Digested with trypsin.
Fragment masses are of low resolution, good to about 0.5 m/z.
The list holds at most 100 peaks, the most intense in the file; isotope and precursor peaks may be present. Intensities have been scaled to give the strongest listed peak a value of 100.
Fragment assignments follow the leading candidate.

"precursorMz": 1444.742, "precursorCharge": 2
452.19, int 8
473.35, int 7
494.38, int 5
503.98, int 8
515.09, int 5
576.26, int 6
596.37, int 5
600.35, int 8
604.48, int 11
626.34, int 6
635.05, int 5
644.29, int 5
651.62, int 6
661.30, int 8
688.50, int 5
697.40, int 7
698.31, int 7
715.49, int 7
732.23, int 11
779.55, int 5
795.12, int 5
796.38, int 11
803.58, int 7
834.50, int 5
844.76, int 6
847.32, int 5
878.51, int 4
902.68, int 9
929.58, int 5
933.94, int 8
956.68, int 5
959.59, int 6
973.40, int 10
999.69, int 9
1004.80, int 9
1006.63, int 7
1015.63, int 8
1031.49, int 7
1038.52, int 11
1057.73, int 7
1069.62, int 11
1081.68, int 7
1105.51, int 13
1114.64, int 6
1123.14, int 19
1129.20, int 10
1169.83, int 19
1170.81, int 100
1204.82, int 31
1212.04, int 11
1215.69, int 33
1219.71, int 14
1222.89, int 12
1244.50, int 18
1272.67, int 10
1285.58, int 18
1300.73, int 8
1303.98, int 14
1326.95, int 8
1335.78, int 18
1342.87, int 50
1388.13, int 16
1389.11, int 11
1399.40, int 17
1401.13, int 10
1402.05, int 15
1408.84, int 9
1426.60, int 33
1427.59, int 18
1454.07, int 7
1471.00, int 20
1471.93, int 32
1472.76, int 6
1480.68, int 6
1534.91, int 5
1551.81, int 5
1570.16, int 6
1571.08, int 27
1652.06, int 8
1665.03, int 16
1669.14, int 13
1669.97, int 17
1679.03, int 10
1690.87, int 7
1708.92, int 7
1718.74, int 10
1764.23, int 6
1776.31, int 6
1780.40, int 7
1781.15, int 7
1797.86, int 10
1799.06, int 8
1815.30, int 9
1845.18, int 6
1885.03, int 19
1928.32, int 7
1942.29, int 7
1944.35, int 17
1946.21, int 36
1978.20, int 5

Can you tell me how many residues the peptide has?
27 amino acid residues.

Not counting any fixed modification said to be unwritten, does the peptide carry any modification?
Yes. Modification entry: a heavy SILAC label on R17 and a heavy SILAC label on K26.

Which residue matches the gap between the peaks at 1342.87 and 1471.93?
For a gap of 129.06, the match is glutamate (E), with residue mass 129.04.

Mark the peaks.
651.62 y6 | 1004.80 y10 | 1170.81 y11 | 1342.87 y13 | 1471.93 y14 | 1571.08 y15 | 1669.97 y16 | 1799.06 y17 | 1946.21 y18 | 1123.14 y21++ | 1215.69 y23++ | 644.29 b6 | 715.49 b7 | 1219.71 b11 | 1885.03 b17 | 1652.06 y16-H2O | 1781.15 y17-H2O | 1335.78 y25-H2O++ | 626.34 b6-H2O | 697.40 b7-H2O | 796.38 b8-H2O | 1300.73 b12-H2O | 1690.87 a16 | 1472.76 y14 isotope

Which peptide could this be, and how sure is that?
- SLEEGQAVEFEVVEGDR[Label:13C(6)15N(4)]GPQAANVVK[Label:13C(6)15N(2)]L - 0.99

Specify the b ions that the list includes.
b6, b7, b11 and b17.

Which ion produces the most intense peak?
Peak at m/z 1170.81, assigned y11: the last 11 residues (RGPQAANVVKL), charge 1+.

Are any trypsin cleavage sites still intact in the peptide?
No, none.

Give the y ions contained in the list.
y6, y10, y11, y13, y14, y15, y16, y17, y18, y21 and y23.